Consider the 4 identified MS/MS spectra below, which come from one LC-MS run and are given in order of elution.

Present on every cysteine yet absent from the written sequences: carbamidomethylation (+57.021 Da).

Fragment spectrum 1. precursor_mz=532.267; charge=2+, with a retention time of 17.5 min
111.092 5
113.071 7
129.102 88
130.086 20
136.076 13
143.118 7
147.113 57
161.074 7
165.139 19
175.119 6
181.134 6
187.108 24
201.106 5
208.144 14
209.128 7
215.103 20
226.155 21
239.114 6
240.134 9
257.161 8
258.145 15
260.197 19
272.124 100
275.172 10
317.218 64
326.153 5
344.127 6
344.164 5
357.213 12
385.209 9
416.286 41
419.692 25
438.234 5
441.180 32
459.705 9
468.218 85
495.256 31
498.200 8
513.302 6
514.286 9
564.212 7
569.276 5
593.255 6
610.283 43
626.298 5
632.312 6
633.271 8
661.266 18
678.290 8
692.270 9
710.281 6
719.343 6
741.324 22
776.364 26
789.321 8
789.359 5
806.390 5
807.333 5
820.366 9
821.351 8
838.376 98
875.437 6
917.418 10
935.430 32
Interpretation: KPPMN[+0.9840]GYQK (99%)
Bond coverage: 8 of 8
Measured neutral mass: 1062.519 Da
Fragment annotation: {"147.113": "y1 +K", "275.172": "y2 +Q", "438.234": "y3 +Y", "495.256": "y4 +G", "610.283": "y5 +N[+0.9840]", "741.324": "y6 +M", "838.376": "y7 +P", "419.692": "y7++", "935.430": "y8 +P", "468.218": "y8++", "226.155": "b2 +KP", "569.276": "b5 +PMN[+0.9840]", "626.298": "b6 +G", "789.359": "b7 +Y", "917.418": "b8 +Q", "129.102": "y1-H2O", "130.086": "y1-NH3", "257.161": "y2-H2O", "258.145": "y2-NH3", "593.255": "y5-NH3", "821.351": "y7-NH3", "459.705": "y8-NH3++", "208.144": "b2-H2O", "209.128": "b2-NH3", "326.153": "int PPM", "344.127": "int PMN[+0.9840]", "441.180": "int PPMN[+0.9840]", "498.200": "int PPMN[+0.9840]G", "564.212": "int PMN[+0.9840]GY", "661.266": "int PPMN[+0.9840]GY", "692.270": "int PMN[+0.9840]GYQ", "136.076": "immonium Y"}

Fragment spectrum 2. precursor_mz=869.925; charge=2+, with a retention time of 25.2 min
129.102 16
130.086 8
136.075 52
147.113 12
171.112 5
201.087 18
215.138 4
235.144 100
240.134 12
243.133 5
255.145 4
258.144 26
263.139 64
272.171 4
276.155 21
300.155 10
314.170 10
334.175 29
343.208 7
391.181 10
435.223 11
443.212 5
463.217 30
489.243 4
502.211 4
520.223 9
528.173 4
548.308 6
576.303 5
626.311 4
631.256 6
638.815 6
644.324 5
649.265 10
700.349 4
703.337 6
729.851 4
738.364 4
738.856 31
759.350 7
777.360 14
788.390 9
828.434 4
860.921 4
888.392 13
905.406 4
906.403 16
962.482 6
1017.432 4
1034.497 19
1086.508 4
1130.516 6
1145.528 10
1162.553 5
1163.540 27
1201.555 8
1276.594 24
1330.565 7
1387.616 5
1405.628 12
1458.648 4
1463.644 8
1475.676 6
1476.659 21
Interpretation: YVAEIEKEKEEN[+0.9840]EK (99%)
Bond coverage: 13 of 13
Measured neutral mass: 1737.835 Da
Fragment annotation: {"147.113": "y1 +K", "276.155": "y2 +E", "391.181": "y3 +N[+0.9840]", "520.223": "y4 +E", "649.265": "y5 +E", "777.360": "y6 +K", "906.403": "y7 +E", "1034.497": "y8 +K", "1163.540": "y9 +E", "638.815": "y10++ +I", "703.337": "y11++ +E", "738.856": "y12++ +A", "788.390": "y13++ +V", "263.139": "b2 +YV", "334.175": "b3 +A", "463.217": "b4 +E", "576.303": "b5 +I", "962.482": "b8 +EKE", "129.102": "y1-H2O", "130.086": "y1-NH3", "258.144": "y2-H2O", "502.211": "y4-H2O", "631.256": "y5-H2O", "759.350": "y6-H2O", "888.392": "y7-H2O", "1145.528": "y9-H2O", "729.851": "y12-H2O++", "235.144": "a2", "435.223": "a4", "548.308": "a5", "860.921": "prec-H2O++", "171.112": "int VA", "201.087": "int AE", "215.138": "int EI-CO", "243.133": "int EI", "300.155": "int VAE", "314.170": "int AEI", "443.212": "int AEIE", "136.075": "immonium Y"}

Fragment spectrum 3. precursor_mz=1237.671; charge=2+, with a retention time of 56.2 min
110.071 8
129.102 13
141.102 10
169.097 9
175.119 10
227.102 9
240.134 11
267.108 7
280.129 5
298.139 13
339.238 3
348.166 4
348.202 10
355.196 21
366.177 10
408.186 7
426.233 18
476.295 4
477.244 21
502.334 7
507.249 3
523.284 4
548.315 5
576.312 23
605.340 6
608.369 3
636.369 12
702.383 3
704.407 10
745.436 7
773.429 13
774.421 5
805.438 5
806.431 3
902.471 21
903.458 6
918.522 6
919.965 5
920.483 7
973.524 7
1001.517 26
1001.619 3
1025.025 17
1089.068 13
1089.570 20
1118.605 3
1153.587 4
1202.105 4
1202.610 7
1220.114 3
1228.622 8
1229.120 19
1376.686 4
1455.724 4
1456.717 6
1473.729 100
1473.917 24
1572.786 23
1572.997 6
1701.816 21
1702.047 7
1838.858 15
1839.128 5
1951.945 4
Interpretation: APEKPLHEVPSGNSLLSSETILR (99%)
Bond coverage: 11 of 22
Measured neutral mass: 2473.327 Da
Fragment annotation: {"175.119": "y1 +R", "502.334": "y4 +TIL", "805.438": "y7 +SSE", "918.522": "y8 +L", "169.097": "b2 +AP", "298.139": "b3 +E", "426.233": "b4 +K", "523.284": "b5 +P", "636.369": "b6 +L", "773.429": "b7 +H", "902.471": "b8 +E", "280.129": "b3-H2O", "141.102": "a2", "745.436": "a7", "339.238": "int KPL", "348.166": "int HEV-H2O", "348.202": "int PLH", "355.196": "int PEK", "366.177": "int HEV", "476.295": "int KPLH", "477.244": "int PLHE", "576.312": "int PLHEV", "110.071": "immonium H"}

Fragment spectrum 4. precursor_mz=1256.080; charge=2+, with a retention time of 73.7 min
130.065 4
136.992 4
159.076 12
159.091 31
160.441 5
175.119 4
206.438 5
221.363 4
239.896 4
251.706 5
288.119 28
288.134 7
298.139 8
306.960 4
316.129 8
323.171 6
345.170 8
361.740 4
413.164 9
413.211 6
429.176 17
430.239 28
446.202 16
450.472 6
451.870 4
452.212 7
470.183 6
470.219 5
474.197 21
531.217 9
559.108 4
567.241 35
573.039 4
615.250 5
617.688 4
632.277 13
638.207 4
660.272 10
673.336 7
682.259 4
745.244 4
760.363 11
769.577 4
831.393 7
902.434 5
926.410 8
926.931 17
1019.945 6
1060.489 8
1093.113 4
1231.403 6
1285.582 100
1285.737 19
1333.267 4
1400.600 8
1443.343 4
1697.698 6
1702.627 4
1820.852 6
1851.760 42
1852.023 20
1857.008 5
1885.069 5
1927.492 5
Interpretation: SAEWWPGPAEDPQASAASGWPSAR (90%)
Bond coverage: 9 of 23
Measured neutral mass: 2510.145 Da
Fragment annotation: {"175.119": "y1 +R", "430.239": "y4 +PSA", "673.336": "y6 +GW", "760.363": "y7 +S", "902.434": "y9 +AA", "159.076": "b2 +SA", "288.119": "b3 +E", "474.197": "b4 +W", "660.272": "b5 +W", "413.211": "y4-NH3", "446.202": "a4", "632.277": "a5", "298.139": "int PAE", "323.171": "int PGPA", "413.164": "int PAED", "452.212": "int PGPAE", "470.183": "int EDPQ", "470.219": "int WWP", "567.241": "int PGPAED", "159.091": "immonium W"}

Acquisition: Material from Homo sapiens was analysed. The sample: clinical group: histologically normal; time: adult; material: CD8+ T cells; extract: basic reversed-phase peptide fractionation; method: basic reversed-phase fractionation, LTQ Orbitrap Elite; fraction: 15. The proteins were cleaved with trypsin. Ions fragmented via HCD.